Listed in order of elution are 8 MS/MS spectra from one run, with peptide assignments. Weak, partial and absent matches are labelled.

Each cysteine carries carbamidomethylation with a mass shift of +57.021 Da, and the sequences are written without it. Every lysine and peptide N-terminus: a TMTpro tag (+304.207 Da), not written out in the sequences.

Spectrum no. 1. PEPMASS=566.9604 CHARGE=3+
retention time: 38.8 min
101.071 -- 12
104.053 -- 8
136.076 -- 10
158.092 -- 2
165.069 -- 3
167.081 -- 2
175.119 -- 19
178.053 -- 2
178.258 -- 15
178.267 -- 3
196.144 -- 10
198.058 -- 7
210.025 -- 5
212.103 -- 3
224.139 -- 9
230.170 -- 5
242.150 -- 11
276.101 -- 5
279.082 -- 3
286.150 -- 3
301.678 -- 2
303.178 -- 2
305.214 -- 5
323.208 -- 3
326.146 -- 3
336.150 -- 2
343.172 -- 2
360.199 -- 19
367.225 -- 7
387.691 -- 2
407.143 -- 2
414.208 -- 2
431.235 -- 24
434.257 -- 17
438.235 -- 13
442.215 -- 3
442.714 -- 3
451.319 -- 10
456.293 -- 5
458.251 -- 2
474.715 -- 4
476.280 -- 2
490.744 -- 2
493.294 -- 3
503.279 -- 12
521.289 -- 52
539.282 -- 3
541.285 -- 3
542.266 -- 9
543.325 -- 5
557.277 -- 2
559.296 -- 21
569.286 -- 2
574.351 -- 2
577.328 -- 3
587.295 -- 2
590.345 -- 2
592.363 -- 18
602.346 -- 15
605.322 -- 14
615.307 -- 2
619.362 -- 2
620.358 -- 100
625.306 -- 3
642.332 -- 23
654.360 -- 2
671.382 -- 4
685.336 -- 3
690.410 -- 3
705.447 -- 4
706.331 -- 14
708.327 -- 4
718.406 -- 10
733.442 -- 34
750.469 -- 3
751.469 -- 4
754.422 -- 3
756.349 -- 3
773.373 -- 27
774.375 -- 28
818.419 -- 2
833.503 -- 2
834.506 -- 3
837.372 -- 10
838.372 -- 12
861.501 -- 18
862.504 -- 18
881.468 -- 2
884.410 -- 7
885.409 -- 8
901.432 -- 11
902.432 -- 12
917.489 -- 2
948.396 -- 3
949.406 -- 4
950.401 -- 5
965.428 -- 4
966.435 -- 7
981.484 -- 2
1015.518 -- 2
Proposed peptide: GGGELYM[Oxidation]QSPALR
How sure: probable
PTMs: oxidation on M7
Molecular formula: C67[13C]7H120N18[15N]2O23S
Fragment annotation: 101.071 [imm(Q)], 104.053 [imm(M)], 136.076 [imm(Y)], 158.092 [y1-NH3], 175.119 [y1], 305.214 [tag ion], 456.293 [y4], 476.280 [b3], 543.325 [y5], 577.328 [a4], 605.322 [b4], 654.360 [y6-NH3], 671.382 [y6], 690.410 [a5], 718.406 [b5], 754.422 [y7-CH4SO], 818.419 [y7], 881.468 [b6], 917.489 [y8-CH4SO], 981.484 [y8]

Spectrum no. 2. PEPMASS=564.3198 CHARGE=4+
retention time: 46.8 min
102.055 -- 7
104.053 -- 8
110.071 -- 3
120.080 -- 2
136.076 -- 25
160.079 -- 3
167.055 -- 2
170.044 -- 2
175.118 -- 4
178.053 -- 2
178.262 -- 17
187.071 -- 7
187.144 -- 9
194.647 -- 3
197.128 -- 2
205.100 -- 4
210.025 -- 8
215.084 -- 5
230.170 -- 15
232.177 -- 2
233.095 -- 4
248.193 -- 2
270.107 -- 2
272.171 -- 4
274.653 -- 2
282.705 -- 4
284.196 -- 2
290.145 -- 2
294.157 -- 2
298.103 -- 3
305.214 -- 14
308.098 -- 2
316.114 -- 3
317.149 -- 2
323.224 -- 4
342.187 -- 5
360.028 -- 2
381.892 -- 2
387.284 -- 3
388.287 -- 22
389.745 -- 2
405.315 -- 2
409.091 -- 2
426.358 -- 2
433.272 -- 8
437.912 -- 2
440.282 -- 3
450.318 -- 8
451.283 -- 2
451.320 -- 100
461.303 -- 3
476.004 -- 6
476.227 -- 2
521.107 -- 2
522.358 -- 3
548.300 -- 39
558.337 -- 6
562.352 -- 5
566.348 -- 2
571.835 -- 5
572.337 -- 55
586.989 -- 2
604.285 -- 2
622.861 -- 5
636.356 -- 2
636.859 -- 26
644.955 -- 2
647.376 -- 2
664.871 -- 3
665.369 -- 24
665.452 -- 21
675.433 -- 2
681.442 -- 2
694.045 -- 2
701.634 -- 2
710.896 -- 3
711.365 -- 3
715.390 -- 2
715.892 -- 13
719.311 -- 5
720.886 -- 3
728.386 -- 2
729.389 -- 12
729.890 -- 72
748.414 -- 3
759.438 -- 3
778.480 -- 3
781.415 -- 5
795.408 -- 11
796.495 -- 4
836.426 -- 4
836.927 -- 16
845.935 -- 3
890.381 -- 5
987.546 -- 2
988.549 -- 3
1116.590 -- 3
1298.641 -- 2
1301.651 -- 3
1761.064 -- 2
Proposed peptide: QDYKEGEMTLK
How sure: confident
PTMs: only the fixed ones
Molecular formula: C81[13C]21H167N17[15N]6O30S
Fragment annotation: 102.055 [imm(E)], 104.053 [imm(M)], 136.076 [imm(Y)], 187.071 [internal-EG], 205.100 [internal-MT-CO], 215.084 [internal-MT-H2O], 233.095 [internal-MT], 282.705 [y2++], 298.103 [internal-EGE-H2O], 305.214 [tag ion], 316.114 [internal-EGE], 389.745 [y4-H2O++], 433.272 [b1], 451.320 [y1], 548.300 [b2], 562.352 [internal-KE], 572.337 [b4++], 636.859 [b5++], 665.369 [b6++], 665.452 [y3], 711.365 [b3], 720.886 [b7-H2O++], 729.890 [b7++], 748.414 [internal-KEGE], 778.480 [y4-H2O], 795.408 [b8++], 796.495 [y4], 836.927 [b9-H2O++], 845.935 [b9++]

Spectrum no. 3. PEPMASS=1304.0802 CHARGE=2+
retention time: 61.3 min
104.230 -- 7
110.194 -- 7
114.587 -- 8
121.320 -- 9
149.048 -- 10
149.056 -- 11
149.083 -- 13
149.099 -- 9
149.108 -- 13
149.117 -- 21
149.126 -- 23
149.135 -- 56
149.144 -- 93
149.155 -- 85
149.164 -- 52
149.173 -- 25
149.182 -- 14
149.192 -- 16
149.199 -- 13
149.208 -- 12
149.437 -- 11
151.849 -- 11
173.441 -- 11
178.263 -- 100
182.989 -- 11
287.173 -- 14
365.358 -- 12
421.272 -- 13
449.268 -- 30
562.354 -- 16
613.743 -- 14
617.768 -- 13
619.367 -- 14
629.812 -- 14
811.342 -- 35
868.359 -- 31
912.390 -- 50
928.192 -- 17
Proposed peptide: GSITCTYYGWSDTPSCYER
How sure: possible
Fragment annotation: 421.272 [a2], 449.268 [b2], 562.354 [b3], 811.342 [y6], 912.390 [y7]

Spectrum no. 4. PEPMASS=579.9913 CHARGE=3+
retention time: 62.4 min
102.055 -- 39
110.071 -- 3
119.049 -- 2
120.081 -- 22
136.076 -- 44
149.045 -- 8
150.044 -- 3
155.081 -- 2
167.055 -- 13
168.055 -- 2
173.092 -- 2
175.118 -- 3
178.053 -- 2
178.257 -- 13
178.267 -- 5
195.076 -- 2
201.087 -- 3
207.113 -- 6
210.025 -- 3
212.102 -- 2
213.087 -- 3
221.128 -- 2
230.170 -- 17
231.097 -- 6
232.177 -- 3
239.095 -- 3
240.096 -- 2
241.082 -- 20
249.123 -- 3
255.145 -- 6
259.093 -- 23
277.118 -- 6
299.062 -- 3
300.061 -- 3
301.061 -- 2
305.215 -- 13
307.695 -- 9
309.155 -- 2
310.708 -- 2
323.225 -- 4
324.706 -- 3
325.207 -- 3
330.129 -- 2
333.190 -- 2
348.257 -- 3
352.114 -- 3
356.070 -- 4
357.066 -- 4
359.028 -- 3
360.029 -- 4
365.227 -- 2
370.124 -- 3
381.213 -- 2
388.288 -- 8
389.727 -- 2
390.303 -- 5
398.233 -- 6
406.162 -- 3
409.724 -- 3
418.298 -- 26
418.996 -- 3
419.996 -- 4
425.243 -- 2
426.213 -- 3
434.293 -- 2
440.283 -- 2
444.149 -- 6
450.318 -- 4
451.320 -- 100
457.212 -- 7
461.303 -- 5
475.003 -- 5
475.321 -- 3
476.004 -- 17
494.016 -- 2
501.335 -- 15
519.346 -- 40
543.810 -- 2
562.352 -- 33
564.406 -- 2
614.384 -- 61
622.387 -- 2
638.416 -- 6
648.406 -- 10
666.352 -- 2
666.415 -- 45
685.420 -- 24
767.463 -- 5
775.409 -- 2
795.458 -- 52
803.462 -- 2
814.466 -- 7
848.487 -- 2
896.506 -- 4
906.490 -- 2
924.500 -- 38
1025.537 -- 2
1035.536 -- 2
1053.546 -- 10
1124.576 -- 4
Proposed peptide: LTFEEEAYK
How sure: confident
PTMs: only the fixed ones
Molecular formula: C68[13C]14H126N12[15N]4O24
Fragment annotation: 102.055 [imm(E)], 120.081 [imm(F)], 136.076 [imm(Y)], 173.092 [internal-EA-CO], 201.087 [internal-EA], 221.128 [internal-TF-CO], 231.097 [internal-EE-CO], 241.082 [internal-EE-H2O], 249.123 [internal-TF], 259.093 [internal-EE], 277.118 [internal-FE], 305.215 [tag ion], 307.695 [y2++], 330.129 [internal-EEA], 390.303 [a1], 406.162 [internal-FEE], 418.298 [b1], 434.293 [y1-NH3], 451.320 [y1], 501.335 [b2-H2O], 519.346 [b2], 614.384 [y2], 638.416 [a3], 648.406 [b3-H2O], 666.415 [b3], 685.420 [y3], 767.463 [a4], 795.458 [b4], 814.466 [y4], 896.506 [a5], 906.490 [b5-H2O], 924.500 [b5], 1035.536 [b6-H2O], 1053.546 [b6], 1124.576 [b7]

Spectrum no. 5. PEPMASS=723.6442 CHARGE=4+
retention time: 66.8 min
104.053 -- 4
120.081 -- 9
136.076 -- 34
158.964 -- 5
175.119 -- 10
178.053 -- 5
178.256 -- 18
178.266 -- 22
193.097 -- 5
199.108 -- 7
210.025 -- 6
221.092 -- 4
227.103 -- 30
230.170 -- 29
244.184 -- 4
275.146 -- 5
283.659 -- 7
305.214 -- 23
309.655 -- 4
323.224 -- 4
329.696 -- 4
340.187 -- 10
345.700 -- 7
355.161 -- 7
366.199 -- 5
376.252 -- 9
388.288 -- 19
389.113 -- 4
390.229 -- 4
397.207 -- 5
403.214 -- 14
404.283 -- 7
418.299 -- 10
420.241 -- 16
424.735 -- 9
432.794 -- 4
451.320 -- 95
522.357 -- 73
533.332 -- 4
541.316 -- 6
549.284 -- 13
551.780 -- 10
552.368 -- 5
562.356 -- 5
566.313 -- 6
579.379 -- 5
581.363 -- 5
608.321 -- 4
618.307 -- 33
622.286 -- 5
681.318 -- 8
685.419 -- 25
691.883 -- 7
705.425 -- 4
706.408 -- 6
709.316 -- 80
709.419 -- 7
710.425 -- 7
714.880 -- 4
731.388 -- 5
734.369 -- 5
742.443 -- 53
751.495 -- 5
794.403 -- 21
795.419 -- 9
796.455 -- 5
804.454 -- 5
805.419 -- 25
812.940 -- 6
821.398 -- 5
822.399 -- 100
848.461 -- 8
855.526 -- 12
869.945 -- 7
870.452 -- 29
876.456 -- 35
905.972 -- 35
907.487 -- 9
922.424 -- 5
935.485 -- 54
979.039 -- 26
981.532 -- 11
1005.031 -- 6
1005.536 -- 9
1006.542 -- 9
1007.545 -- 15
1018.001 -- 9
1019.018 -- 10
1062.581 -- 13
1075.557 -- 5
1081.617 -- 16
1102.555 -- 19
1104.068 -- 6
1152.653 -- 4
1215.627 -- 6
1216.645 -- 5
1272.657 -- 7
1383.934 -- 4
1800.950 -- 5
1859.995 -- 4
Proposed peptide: DECLLPCKDAPELGYAK
How sure: confident
PTMs: only the fixed ones
Molecular formula: C109[13C]21H210N24[15N]6O38S2
Fragment annotation: 136.076 [imm(Y)], 193.097 [internal-GY-CO], 199.108 [internal-PE-CO], 221.092 [internal-GY], 227.103 [internal-PE], 305.214 [tag ion], 340.187 [internal-PEL], 397.207 [internal-PELG], 420.241 [b1], 451.320 [y1], 522.357 [y2], 541.316 [y7++], 549.284 [b2], 681.318 [a3], 685.419 [y3], 709.316 [b3], 742.443 [y4], 794.403 [a4], 805.419 [internal-PCKD], 812.940 [b8++], 822.399 [b4], 855.526 [y5], 870.452 [b9++], 876.456 [internal-PCKDA], 905.972 [b10++], 907.487 [a5], 935.485 [b5], 979.039 [y12++], 1019.018 [b12++], 1075.557 [b13++], 1081.617 [y7], 1104.068 [b14++], 1152.653 [y8]

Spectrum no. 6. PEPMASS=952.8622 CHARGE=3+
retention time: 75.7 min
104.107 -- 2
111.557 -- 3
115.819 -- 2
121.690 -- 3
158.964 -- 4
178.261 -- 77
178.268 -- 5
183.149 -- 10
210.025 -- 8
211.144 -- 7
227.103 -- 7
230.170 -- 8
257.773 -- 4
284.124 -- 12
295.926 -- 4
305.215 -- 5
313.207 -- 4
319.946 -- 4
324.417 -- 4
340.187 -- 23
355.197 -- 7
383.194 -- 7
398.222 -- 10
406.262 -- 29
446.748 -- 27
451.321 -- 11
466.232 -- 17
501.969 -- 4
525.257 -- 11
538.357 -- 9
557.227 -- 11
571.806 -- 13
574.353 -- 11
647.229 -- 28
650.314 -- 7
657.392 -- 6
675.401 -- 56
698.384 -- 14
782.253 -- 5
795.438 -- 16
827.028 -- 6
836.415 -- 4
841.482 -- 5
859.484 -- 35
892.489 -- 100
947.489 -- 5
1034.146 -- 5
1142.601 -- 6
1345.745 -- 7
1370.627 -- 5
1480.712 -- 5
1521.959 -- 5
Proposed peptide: TPATPSPEGVTAVPLEIPPCSK
How sure: probable
PTMs: only the fixed ones
Molecular formula: C115[13C]14H212N26[15N]4O39S
Fragment annotation: 183.149 [internal-PL-CO], 211.144 [internal-PL], 227.103 [internal-PE], 284.124 [internal-PEG], 305.215 [tag ion], 340.187 [internal-PLE], 383.194 [internal-TPSP], 398.222 [y4++], 406.262 [b1], 446.748 [y5++], 451.321 [y1], 538.357 [y2], 574.353 [b3], 657.392 [b4-H2O], 675.401 [b4], 698.384 [y3], 795.438 [y4], 841.482 [b6-H2O], 859.484 [b6], 892.489 [y5], 1142.601 [b9]

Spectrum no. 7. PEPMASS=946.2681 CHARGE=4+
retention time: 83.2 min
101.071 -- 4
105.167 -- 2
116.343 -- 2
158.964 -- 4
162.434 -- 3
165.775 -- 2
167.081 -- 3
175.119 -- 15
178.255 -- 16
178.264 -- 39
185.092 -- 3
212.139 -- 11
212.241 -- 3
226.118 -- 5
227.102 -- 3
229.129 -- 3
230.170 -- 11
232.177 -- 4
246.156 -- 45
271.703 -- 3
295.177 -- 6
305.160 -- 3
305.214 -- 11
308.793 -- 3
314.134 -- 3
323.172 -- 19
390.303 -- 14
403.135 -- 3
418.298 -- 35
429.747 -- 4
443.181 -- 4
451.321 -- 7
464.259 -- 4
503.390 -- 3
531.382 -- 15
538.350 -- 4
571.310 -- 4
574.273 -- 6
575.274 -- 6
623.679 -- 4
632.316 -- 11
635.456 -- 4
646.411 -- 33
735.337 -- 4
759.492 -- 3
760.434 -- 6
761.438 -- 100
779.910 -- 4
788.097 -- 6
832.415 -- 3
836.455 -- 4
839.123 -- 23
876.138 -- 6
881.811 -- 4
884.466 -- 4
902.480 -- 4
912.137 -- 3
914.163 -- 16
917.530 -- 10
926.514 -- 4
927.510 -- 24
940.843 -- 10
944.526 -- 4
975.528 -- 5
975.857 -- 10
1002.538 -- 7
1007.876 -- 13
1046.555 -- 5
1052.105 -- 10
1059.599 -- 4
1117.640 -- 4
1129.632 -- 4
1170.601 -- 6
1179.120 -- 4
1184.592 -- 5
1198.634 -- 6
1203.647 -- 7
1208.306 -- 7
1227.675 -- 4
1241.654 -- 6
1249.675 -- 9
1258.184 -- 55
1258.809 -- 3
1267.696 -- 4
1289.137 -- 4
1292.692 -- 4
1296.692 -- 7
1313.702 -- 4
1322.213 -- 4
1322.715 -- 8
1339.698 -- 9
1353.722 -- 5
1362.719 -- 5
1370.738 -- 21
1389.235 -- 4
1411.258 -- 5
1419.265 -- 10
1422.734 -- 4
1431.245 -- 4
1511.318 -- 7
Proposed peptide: ILDDPSPPQPGEEKLAALTAGGRVEWAEAR
How sure: probable
PTMs: only the fixed ones
Molecular formula: C155[13C]14H271N41[15N]4O52
Fragment annotation: 101.071 [imm(Q)], 167.081 [internal-PS-H2O], 175.119 [y1], 185.092 [internal-PS], 226.118 [internal-PQ], 229.129 [y2-NH3], 246.156 [y2], 305.214 [tag ion], 323.172 [internal-PPQ], 390.303 [a1], 418.298 [b1], 503.390 [a2], 531.382 [b2], 632.316 [y5], 646.411 [b3], 761.438 [b4], 839.123 [y21+++], 881.811 [y22+++], 914.163 [y23+++], 927.510 [b6-H2O], 975.528 [y25+++], 975.857 [y25+++ isotope], 1007.876 [y26+++], 1052.105 [y17++], 1184.592 [y11-NH3], 1249.675 [b9-H2O], 1258.184 [y21++], 1267.696 [b9], 1313.702 [y22-NH3++], 1322.213 [y22++], 1322.715 [y22++ isotope], 1370.738 [y23++], 1419.265 [y24++]

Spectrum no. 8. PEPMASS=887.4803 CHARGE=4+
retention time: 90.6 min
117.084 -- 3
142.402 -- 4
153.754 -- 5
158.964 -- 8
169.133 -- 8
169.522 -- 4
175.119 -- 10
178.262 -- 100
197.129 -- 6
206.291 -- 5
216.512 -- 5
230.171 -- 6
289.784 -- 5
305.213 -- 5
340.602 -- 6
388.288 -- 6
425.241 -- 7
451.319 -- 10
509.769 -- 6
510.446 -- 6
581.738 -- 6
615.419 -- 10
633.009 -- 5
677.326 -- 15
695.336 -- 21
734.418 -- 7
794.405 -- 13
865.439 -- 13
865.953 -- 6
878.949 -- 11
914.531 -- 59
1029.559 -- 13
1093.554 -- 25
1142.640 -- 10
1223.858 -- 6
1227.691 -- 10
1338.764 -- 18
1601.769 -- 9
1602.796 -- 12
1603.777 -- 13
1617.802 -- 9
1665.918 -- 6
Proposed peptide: DMGSVALDPEAGKGNASPVLDPSDLILTR
How sure: probable
PTMs: only the fixed ones
Molecular formula: C141[13C]14H258N36[15N]4O51S
Fragment annotation: 169.133 [internal-PV-CO], 175.119 [y1], 197.129 [internal-PV], 305.213 [tag ion], 425.241 [internal-PVLD], 615.419 [y5], 677.326 [b4-H2O], 695.336 [b4], 794.405 [b5], 865.439 [b6], 914.531 [y8], 1029.559 [y9], 1093.554 [b8], 1142.640 [y10], 1227.691 [y21++], 1338.764 [y12]

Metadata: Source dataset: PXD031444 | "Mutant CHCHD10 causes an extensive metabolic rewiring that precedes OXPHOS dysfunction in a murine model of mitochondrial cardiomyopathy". The material is from Mus musculus. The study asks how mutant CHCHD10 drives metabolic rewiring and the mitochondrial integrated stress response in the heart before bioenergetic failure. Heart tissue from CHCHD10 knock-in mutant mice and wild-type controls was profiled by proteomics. Sample conditions: material: heart. The digestion used trypsin. The measurements used Orbitrap Fusion Lumos as the mass spectrometer and HCD for fragmentation.